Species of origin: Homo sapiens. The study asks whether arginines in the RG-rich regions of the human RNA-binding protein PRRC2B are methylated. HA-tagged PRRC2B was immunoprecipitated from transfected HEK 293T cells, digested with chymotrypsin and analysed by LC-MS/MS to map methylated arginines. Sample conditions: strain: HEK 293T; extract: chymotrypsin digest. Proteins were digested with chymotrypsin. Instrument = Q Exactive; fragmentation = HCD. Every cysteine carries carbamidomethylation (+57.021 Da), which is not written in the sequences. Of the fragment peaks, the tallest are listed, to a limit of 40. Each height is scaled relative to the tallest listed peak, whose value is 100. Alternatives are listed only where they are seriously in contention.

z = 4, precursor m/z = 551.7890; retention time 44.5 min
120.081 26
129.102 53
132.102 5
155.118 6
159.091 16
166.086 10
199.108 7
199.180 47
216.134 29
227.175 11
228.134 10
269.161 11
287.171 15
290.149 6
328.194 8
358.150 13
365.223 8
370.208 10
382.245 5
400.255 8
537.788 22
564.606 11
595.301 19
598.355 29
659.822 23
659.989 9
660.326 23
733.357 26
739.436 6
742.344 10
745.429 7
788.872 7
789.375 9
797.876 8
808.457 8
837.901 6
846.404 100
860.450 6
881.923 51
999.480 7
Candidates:
1. LLSKAPEFEDSEEVRRIW (confident, 99%)
Modifications: none | Elemental formula: C99H154N26O31 | Theoretical neutral mass: 2203.1273 Da | Intensity explained: 69% | Bonds covered: 8 of 17 | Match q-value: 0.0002
What each peak is:
120.081 26 immonium F
129.102 53 ?
132.102 5 ?
155.118 6 ?
159.091 16 immonium W
166.086 10 ?
199.108 7 ?
199.180 47 a2
216.134 29 internal-SK
227.175 11 b2
228.134 10 ?
269.161 11 internal-SKA-18
287.171 15 internal-SKA
290.149 6 ?
328.194 8 ?
358.150 13 ?
365.223 8 ?
370.208 10 ?
382.245 5 ?
400.255 8 internal-LSKA
537.788 22 y8^2+
564.606 11 y13^3+
595.301 19 y9^2+
598.355 29 ?
659.822 23 y10^2+
659.989 9 y16^3+
660.326 23 y10^2+ 13C
733.357 26 y11^2+
739.436 6 b7
742.344 10 ?
745.429 7 ?
788.872 7 y12-18^2+
789.375 9 y12-18^2+ 13C
797.876 8 y12^2+
808.457 8 ?
837.901 6 ?
846.404 100 y13^2+
860.450 6 ?
881.923 51 y14^2+
999.480 7 ?